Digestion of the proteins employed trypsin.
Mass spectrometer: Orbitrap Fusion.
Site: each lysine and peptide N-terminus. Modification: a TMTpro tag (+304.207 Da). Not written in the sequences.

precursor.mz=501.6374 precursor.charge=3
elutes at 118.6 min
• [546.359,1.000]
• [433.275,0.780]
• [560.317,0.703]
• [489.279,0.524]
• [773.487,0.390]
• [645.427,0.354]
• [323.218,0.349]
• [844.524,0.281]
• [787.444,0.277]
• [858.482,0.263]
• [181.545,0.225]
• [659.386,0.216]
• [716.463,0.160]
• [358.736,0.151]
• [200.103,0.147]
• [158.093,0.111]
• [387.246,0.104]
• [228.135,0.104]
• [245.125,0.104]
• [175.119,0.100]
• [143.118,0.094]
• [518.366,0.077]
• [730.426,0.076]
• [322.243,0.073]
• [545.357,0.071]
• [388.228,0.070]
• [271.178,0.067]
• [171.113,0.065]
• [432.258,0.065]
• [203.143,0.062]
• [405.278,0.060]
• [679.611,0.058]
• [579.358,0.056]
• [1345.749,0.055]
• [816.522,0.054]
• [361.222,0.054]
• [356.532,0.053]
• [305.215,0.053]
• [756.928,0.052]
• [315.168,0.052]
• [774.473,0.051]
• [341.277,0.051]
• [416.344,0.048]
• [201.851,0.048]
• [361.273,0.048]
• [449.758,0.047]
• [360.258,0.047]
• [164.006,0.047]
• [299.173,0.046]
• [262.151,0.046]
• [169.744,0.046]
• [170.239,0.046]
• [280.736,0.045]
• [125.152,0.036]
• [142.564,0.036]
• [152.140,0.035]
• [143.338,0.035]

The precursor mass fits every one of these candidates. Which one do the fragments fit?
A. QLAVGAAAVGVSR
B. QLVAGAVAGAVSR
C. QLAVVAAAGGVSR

B, i.e. QLVAGAVAGAVSR.

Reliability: 0.99
Fragment annotation: int(VA-CO) at 143.118, y1-NH3 at 158.093, int(VA) at 171.113, y1 at 175.119, int(AGA) at 200.103, int(VAG) at 228.135, y2-NH3 at 245.125, y2 at 262.151, int(VAGA) at 299.173, tag ion at 305.215, int(GAVS) at 315.168, y3 at 361.222, a1 at 405.278, y4 at 432.258, b1 at 433.275, y5 at 489.279, a2 at 518.366, b2 at 546.359, y6 at 560.317, b3 at 645.427, y7 at 659.386, b4 at 716.463, y8 at 730.426, b5 at 773.487, y9 at 787.444, b6 at 844.524, y10 at 858.482